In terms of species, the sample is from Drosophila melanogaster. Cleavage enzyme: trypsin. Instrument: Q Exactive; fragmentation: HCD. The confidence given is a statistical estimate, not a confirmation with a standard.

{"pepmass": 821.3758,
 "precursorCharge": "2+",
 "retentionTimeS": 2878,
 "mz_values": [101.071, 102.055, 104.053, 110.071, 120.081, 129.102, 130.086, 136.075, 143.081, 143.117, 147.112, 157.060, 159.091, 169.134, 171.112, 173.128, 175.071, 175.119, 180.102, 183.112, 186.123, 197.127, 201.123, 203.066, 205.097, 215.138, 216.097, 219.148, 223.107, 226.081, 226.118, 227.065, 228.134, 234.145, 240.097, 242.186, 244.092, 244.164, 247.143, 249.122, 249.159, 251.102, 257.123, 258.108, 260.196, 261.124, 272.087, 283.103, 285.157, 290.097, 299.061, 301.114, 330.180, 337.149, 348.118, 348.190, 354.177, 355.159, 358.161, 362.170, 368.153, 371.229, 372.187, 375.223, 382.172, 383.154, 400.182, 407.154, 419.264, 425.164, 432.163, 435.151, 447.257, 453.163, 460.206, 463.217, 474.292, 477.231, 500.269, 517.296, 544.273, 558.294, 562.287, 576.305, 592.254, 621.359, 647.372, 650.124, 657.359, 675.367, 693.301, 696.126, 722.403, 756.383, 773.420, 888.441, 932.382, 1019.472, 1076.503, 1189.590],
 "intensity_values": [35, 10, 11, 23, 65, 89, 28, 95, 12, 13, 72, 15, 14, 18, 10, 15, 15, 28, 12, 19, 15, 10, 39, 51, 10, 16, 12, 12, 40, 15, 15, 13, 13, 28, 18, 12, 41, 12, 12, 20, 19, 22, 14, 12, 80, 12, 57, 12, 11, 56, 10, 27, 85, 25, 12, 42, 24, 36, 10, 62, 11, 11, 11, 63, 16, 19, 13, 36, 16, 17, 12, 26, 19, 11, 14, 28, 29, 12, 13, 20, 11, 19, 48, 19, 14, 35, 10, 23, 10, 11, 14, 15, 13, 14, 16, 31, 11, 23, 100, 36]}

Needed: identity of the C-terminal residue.
K, that is, lysine.

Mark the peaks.
147.11 [y1] | 260.20 [y2] | 517.30 [y4] | 773.42 [y6] | 888.44 [y7] | 1019.47 [y8] | 1076.50 [y9] | 1189.59 [y10] | 203.07 [b2] | 290.10 [b3] | 453.16 [b4] | 129.10 [y1-H2O] | 130.09 [y1-NH3] | 242.19 [y2-H2O] | 371.23 [y3-H2O] | 500.27 [y4-NH3] | 756.38 [y6-NH3] | 272.09 [b3-H2O] | 435.15 [b4-H2O] | 175.07 [a2] | 425.16 [a4] | 101.07 [imm. Q] | 102.06 [imm. E] | 104.05 [imm. M] | 136.08 [imm. Y]

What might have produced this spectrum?
SDSYLGMDQQQELK
Match probability: 0.99
Could also be: none close

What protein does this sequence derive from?
RE14391p (Sec63, Q9VS57), residues 694 to 707.

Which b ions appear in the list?
b2, b3 and b4.

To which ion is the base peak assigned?
At m/z 1076.503: y9, corresponding to the last 9 residues (GMDQQQELK), charge 1+.